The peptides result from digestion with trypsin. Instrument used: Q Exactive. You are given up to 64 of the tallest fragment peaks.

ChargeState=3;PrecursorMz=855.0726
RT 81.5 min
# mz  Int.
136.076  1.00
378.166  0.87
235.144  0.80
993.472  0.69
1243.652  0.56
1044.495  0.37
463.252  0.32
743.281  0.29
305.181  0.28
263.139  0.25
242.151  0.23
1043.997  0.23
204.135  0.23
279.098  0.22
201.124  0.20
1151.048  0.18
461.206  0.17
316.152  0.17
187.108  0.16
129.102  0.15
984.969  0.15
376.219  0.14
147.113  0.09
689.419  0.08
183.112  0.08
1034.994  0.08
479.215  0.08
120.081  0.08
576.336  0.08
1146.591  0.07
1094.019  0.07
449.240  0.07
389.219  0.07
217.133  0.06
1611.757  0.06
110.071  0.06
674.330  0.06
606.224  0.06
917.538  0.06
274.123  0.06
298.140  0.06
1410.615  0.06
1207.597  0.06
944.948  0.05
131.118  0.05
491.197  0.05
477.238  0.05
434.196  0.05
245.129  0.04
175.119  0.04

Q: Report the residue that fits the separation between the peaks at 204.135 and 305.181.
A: The gap amounts to 101.046; the matching residue is threonine (T) at residue mass 101.048.

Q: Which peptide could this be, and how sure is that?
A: VYDVTPFMDDHPGGDEVLLSATGK
Confidence: firm

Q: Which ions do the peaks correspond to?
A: y1 +K 147.113, y2 +G 204.135, y3 +T 305.181, y4 +A 376.219, y5 +S 463.252, y6 +L 576.336, y7 +L 689.419, y9 +EV 917.538, y12 +GGD 1146.591, y13 +P 1243.652, y18++ 944.948, y19++ +P 993.472, y20++ +T 1043.997, y22++ +DV 1151.048, b2 +VY 263.139, b3 +D 378.166, b4 +V 477.238, y1-H2O 129.102, y2-NH3 187.108, y19-NH3++ 984.969, y20-H2O++ 1034.994, b2-H2O 245.129, a2 235.144, a4 449.240, internal VT-H2O 183.112, internal VT 201.124, internal YD 279.098, internal DVT-H2O 298.140, internal DVT 316.152, internal YDVT 479.215, internal PFMD 491.197, internal PFMDD 606.224, internal PFMDDH 743.281, Imm-H 110.071, Imm-F 120.081, Imm-Y 136.076, y20++ iso1 1044.495

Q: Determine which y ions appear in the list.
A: y1, y2, y3, y4, y5, y6, y7, y9, y12, y13, y18, y19, y20 and y22.

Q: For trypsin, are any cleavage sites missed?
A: Zero.